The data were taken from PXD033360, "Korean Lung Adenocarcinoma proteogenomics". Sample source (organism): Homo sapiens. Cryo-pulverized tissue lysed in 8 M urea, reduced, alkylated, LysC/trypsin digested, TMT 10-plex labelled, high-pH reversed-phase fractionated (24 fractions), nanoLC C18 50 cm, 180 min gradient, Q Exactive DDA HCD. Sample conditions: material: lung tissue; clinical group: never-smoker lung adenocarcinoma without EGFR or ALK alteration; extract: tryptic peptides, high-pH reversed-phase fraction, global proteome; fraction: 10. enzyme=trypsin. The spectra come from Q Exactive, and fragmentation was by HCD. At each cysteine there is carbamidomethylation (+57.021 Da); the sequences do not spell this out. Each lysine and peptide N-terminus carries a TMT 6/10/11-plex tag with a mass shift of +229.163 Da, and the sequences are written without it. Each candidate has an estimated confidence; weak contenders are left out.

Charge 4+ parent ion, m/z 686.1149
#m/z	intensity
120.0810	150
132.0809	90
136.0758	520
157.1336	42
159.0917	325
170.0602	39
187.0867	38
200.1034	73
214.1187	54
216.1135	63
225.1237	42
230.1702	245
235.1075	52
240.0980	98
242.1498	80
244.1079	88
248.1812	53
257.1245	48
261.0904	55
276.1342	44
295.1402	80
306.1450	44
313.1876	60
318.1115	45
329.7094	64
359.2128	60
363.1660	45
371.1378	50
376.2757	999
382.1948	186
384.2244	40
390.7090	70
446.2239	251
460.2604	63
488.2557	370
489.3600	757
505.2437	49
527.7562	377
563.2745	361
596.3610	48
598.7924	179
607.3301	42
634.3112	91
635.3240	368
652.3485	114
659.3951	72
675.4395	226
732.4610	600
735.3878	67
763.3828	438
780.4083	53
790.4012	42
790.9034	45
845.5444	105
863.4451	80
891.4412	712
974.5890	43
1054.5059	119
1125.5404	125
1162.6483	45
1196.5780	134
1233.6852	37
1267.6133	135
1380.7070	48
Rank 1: EEFQQYAAALQAGMEIGWLK
Reliability: 0.99
Alternatives: none
Monoisotopic mass: 2740.4300 Da
Error: +0.2 ppm
Share of listed intensity explained: 76%
Bonds covered: 18 of 19
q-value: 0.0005
Protein: Quinone oxidoreductase (CRYZ, Q08257)
Location: 277-296
Measured neutral mass: 2740.430 Da
Fragment assignments: 376.2757 = y1; 489.3600 = y2; 891.4412 = b5; 732.4610 = y4; 136.0758 = imm Y; 763.3828 = b4; 488.2557 = b2; 635.3240 = b3; 159.0917 = imm W; 230.1702 = intact tag; 675.4395 = y3; 120.0810 = imm F; 1267.6133 = b9; 1196.5780 = b8; 1125.5404 = b7; 1054.5059 = b6; 845.5444 = y5; 244.1079 = GW internal; 863.4451 = a5; 242.1498 = LQ internal; 200.1034 = QA internal; 735.3878 = a4; 329.7094 = y3-NH3^2; 216.1135 = GW-CO internal; 460.2604 = a2; 313.1876 = ALQ internal; 359.2128 = b1; 261.0904 = ME internal; 214.1187 = AAA internal; 235.1075 = YA internal; 1380.7070 = b10; 257.1245 = QQ internal; 363.1660 = QYA internal; 1162.6483 = y8; 318.1115 = GME internal; 306.1450 = YAA internal; 276.1342 = FQ internal; 974.5890 = y6; 607.3301 = a3; 384.2244 = AALQ internal; 1233.6852 = y9